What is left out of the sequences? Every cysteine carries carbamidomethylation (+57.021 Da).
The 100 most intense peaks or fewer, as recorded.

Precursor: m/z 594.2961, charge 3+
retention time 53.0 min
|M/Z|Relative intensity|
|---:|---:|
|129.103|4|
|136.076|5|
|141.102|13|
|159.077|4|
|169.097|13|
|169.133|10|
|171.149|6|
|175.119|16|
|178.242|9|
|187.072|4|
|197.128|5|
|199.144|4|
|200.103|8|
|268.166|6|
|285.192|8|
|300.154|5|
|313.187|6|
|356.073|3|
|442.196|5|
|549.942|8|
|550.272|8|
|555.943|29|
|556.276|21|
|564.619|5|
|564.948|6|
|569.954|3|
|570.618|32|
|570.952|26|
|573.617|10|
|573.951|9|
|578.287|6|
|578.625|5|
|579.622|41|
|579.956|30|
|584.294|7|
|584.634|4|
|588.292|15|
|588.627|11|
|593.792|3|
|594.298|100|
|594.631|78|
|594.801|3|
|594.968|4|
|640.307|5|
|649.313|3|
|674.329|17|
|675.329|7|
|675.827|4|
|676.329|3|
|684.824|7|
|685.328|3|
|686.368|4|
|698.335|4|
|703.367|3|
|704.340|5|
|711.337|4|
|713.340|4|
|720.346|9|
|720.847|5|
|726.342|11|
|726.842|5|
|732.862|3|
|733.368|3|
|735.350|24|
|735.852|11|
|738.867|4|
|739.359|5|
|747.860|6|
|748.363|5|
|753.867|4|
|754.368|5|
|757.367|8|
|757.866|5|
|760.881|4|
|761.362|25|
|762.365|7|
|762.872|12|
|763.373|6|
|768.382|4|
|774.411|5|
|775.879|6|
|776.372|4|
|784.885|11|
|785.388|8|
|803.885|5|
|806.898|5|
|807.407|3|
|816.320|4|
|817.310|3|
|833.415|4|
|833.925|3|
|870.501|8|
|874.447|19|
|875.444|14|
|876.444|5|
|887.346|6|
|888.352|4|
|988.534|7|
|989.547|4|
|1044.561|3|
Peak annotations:
  175.119 y1
  757.367 y15++
  806.898 y16++
  570.618 y17+++
  169.097 b2
  268.166 b3
  698.335 y14-NH3++
  754.368 b9-H2O
  141.102 a2
  588.292 parent-H2O+++
  594.298 parent+++
  570.952 y17+++ isotope
  588.627 parent-H2O+++ isotope
  594.631 parent+++ isotope
  594.968 parent+++ 2nd isotope
  757.866 y15++ isotope
Call: APVTASASSTPSVIIGER, carrying a calcium ion in place of two protons (+37.947 Da) at an undetermined site
Confidence: less likely, 35%
Close rivals: other [more likely than not, 65%]
Observed mass: 1779.866 Da

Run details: The sample comes from Moorella thermoacetica ATCC 39073. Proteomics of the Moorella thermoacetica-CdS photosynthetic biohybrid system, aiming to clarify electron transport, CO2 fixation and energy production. Digestion was done with trypsin. Precursors were fragmented using HCD; instrument: Orbitrap Fusion Lumos.